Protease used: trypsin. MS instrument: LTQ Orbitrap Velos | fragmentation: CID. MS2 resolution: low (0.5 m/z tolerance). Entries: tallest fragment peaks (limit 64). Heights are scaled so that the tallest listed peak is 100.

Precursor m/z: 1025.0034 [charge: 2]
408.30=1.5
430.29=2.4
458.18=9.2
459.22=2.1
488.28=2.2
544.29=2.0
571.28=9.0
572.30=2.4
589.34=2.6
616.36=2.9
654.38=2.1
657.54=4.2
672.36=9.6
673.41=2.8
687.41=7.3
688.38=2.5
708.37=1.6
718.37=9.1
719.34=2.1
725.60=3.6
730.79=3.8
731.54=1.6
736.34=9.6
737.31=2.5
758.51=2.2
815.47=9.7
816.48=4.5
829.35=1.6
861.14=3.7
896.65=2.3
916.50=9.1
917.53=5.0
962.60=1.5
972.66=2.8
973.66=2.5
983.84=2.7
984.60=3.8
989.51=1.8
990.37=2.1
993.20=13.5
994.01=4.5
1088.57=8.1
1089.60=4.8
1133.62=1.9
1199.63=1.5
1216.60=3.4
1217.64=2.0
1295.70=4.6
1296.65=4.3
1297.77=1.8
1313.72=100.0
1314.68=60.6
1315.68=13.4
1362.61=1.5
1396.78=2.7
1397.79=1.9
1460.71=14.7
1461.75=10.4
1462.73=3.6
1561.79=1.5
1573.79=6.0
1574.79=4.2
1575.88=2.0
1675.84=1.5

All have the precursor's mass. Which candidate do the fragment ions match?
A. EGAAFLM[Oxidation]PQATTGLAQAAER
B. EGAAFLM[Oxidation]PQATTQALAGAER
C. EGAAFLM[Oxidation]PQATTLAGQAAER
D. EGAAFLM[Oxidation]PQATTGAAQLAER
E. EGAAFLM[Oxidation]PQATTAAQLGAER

D, EGAAFLM[Oxidation]PQATTGAAQLAER. Matches among the b and y ions: 16 for A, 18 for B, 15 for C, 21 for D and 16 for E.

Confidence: very strong, 99%
Fragment annotation:
458.18	b5-H2O
488.28	y4
571.28	b6-H2O
589.34	b6
616.36	y5
657.54	y13²⁺
687.41	y6
688.38	y6 13C
708.37	a7
718.37	b7-H2O
730.79	y14²⁺
736.34	b7
737.31	b7 13C
758.51	y7
815.47	y8
816.48	y8 13C
861.14	y16²⁺
896.65	y17²⁺
916.50	y9
917.53	y9 13C
1088.57	y11
1089.60	y11 13C
1133.62	b11
1199.63	y12-NH3
1295.70	y13-H2O
1313.72	y13
1314.68	y13 13C
1362.61	b14
1460.71	y14
1461.75	y14 13C
1561.79	b16
1573.79	y15
1574.79	y15 13C